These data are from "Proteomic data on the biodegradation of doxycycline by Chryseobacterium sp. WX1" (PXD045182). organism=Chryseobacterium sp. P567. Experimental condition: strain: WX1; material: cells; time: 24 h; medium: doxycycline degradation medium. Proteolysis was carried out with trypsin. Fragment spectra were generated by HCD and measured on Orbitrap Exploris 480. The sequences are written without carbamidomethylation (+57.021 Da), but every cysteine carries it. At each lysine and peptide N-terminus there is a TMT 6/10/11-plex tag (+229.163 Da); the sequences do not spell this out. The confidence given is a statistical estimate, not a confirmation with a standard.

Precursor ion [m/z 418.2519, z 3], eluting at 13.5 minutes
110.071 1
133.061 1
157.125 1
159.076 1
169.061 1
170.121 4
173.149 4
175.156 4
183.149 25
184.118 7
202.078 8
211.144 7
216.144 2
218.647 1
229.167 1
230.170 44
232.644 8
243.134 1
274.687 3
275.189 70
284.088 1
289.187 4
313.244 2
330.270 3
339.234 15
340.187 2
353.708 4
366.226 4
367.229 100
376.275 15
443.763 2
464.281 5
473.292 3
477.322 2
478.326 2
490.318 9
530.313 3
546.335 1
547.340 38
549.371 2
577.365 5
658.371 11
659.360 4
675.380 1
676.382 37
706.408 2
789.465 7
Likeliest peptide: HPLEGNK
Confidence: 0.99
PTMs: only the fixed ones
Formula: C50[13C]8H95N13[15N]2O15
Calculated monoisotopic mass: 1251.7341 Da
Matched intensity: 75%
Backbone bonds with an ion: 6 of 6
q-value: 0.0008
Protein: Uncharacterized protein (CRDW_14570, A0ABN7CCV2)
Precursor neutral mass: 1251.734 Da
Order not fixed by the main ion series: none
Peak annotations:
110.071 1 H immonium
133.061 1 unassigned
157.125 1 unassigned
159.076 1 unassigned
169.061 1 unassigned
170.121 4 unassigned
173.149 4 unassigned
175.156 4 unassigned
183.149 25 internal PL-CO
184.118 7 b1^2
202.078 8 unassigned
211.144 7 internal PL
216.144 2 unassigned
218.647 1 unassigned
229.167 1 unassigned
230.170 44 whole tag
232.644 8 b2^2
243.134 1 internal LE
274.687 3 unassigned
275.189 70 unassigned
284.088 1 unassigned
289.187 4 b3^2
313.244 2 unassigned
330.270 3 unassigned
339.234 15 a1
340.187 2 internal PLE
353.708 4 b4^2
366.226 4 unassigned
367.229 100 b1
376.275 15 y1
443.763 2 y6^2
464.281 5 b2
473.292 3 y2-NH3
477.322 2 unassigned
478.326 2 unassigned
490.318 9 y2
530.313 3 y3-NH3
546.335 1 unassigned
547.340 38 y3
549.371 2 a3
577.365 5 b3
658.371 11 y4-H2O
659.360 4 y4-NH3
675.380 1 unassigned
676.382 37 y4
706.408 2 b4
789.465 7 y5